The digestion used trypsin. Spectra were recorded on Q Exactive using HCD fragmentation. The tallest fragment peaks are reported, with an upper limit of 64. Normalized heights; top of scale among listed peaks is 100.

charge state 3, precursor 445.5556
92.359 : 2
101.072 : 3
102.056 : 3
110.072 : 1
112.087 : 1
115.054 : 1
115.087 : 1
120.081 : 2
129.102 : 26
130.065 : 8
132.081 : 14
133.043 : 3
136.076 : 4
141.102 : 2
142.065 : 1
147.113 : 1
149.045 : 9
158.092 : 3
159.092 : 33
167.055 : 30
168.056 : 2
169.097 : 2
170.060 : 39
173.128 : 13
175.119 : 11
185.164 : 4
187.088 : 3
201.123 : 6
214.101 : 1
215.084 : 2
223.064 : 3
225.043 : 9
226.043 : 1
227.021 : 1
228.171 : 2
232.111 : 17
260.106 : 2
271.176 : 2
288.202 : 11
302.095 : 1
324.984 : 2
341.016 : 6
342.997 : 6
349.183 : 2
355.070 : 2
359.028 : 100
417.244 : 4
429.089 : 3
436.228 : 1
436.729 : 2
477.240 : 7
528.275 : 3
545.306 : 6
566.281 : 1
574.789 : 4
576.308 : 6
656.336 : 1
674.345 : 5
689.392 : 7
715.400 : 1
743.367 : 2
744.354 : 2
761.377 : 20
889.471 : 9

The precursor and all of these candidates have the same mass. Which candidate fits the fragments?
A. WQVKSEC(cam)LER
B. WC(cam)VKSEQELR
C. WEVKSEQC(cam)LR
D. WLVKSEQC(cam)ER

Option: B; peptide: WC(cam)VKSEQELR. b and y ion matches: 3 for A, 8 for B, 3 for C and 2 for D.

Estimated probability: 0.99
Identified fragments: 101.07 Q immonium | 102.06 E immonium | 112.09 R-NH3 immonium | 133.04 C(cam) immonium | 158.09 y1-NH3 | 159.09 W immonium | 175.12 y1 | 271.18 y2-NH3 | 288.20 y2 | 417.24 y3 | 436.73 y7-NH3++ | 528.28 y4-NH3 | 545.31 y4 | 566.28 y9-NH3++ | 574.79 y9++ | 656.34 y5-H2O | 674.35 y5 | 743.37 y6-H2O | 744.35 y6-NH3 | 761.38 y6 | 889.47 y7